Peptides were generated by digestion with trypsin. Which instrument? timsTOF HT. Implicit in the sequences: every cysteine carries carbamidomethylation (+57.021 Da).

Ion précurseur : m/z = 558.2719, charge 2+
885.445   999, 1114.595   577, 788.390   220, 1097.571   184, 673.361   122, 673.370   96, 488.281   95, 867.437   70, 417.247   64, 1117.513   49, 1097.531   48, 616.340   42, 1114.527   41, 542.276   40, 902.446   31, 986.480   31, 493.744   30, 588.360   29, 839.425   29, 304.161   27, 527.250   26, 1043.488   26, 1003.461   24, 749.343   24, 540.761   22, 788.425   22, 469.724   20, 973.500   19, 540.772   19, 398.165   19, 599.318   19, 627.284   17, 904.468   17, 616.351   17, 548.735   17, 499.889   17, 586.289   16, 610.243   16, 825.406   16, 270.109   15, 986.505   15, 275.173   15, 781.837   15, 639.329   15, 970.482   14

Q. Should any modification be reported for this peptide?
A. No, there is none to report.

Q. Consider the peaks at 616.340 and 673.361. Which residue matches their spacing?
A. The spacing of 57.021 matches glycine (G), whose residue mass is 57.021.

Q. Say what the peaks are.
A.
- y2+, 304.161
- y3+, 417.247
- y4+, 488.281
- y5+, 616.340
- y6+, 673.361
- y7+, 788.390
- y8+, 885.445
- y9+, 986.480
- y9++, 493.744
- y5-NH3+, 599.318
- y8-H2O+, 867.437
- b6-H2O+, 610.243
- PDG internal, 270.109
- PDGQ internal, 398.165

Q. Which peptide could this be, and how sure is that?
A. ETPDGQALER, probability 0.99

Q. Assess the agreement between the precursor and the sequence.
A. Taking 558.2700 as the calculated m/z, the error equals +3.4 ppm.